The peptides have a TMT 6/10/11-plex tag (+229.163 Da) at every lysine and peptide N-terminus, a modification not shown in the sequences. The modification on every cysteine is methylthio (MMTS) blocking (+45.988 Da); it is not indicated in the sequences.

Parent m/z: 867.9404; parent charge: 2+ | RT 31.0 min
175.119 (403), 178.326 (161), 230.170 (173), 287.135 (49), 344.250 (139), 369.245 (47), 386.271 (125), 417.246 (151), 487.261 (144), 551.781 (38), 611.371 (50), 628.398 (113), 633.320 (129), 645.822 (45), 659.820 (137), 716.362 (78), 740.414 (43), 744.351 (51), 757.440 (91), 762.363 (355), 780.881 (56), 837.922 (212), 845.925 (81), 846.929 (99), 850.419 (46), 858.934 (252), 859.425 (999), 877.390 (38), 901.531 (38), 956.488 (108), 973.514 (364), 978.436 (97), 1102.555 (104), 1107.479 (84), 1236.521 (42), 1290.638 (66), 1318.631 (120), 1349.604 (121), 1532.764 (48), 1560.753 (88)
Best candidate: RLEETDESQ(deam)LER (confidence 98%)
Modified residues: deamidation on Q9 | Formula: C68[13C]4H120N19[15N]O29 | Error: +1.6 ppm | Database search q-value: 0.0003 | Protein match: Titin (Ttn, A2ASS6) | Protein positions: 1448-1459 | Precursor neutral mass: 1733.866 Da
Ions assigned: y1 = 175.12 | intact tag = 230.17 | y2-NH3 = 287.14 | b1 = 386.27 | y3 = 417.25 | b6²⁺ = 487.26 | b7²⁺ = 551.78 | b3-NH3 = 611.37 | b3 = 628.40 | y5 = 633.32 | b9²⁺ = 659.82 | b10²⁺ = 716.36 | b4-NH3 = 740.41 | y6-H2O = 744.35 | b4 = 757.44 | y6 = 762.36 | b11²⁺ = 780.88 | precursor-H2O²⁺ = 858.93 | precursor-NH3²⁺ = 859.43 | y7 = 877.39 | b6-NH3 = 956.49 | b6 = 973.51 | y8 = 978.44 | b7 = 1102.56 | y9 = 1107.48 | y10 = 1236.52 | a9 = 1290.64 | b9 = 1318.63 | y11 = 1349.60 | a11 = 1532.76 | b11 = 1560.75

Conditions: Sampled organism(s): Mus musculus. Sample details: strain: C57BL/6J; material: quadriceps muscle; extract: TiO2 phosphopeptide enrichment (acetyl-lysine flow-through); sex: male; mixed groups: young, aged, aged + Corylin, pooled reference. The peptides result from digestion with trypsin. Data acquired on Orbitrap Fusion Lumos.